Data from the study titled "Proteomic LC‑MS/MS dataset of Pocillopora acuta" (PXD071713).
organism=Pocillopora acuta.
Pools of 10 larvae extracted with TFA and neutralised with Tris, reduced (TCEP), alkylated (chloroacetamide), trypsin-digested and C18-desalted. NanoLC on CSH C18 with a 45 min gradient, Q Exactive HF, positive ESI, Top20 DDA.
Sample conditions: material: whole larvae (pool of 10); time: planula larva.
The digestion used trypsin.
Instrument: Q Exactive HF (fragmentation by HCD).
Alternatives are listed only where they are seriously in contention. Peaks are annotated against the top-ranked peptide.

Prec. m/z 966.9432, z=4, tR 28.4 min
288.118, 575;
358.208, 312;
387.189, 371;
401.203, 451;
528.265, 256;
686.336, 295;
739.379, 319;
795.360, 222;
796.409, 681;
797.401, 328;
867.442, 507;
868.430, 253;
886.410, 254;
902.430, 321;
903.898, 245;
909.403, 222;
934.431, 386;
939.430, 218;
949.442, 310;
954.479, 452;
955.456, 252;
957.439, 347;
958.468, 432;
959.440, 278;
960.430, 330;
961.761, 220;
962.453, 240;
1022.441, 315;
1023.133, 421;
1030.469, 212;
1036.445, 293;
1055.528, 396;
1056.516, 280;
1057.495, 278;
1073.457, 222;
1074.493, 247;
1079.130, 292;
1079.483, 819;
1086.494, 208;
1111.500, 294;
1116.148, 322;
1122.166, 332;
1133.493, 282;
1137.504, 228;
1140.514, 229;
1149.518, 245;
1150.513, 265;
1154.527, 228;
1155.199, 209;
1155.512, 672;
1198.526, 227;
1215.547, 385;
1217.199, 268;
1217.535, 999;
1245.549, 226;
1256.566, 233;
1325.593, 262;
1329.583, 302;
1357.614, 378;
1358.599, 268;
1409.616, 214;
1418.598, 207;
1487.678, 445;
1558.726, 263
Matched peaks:
| m/z | ion |
|---|---|
| 358.208 | y3 |
| 739.379 | y6 |
| 796.409 | y7 |
| 867.442 | y8 |
| 954.479 | y9 |
| 1055.528 | y10 |
| 528.265 | y10^2+ |
| 1215.547 | y12 |
| 1329.583 | y13 |
| 1487.678 | y15 |
| 903.898 | y18^2+ |
| 1036.445 | y20^2+ |
| 1154.527 | y22^2+ |
| 1256.566 | y24^2+ |
| 1022.441 | y29^3+ |
| 1079.130 | y31^3+ |
| 1122.166 | y32^3+ |
| 1155.199 | y33^3+ |
| 1217.199 | y35^3+ |
| 401.203 | b4 |
| 686.336 | b7 |
| 1217.535 | b23^2+ |
| 1140.514 | y11-H2O |
| 1198.526 | y12-NH3 |
| 1409.616 | y27-NH3^2+ |
| 962.453 | parent-NH3^4+ |
| 288.118 | internal-TGE |
| 387.189 | internal-TGEV |
Suggested sequence: ITGEVEGLTEGEHGFHVHQFGDGTNGCTSAGPHFNPK as its M+1 isotope, 90%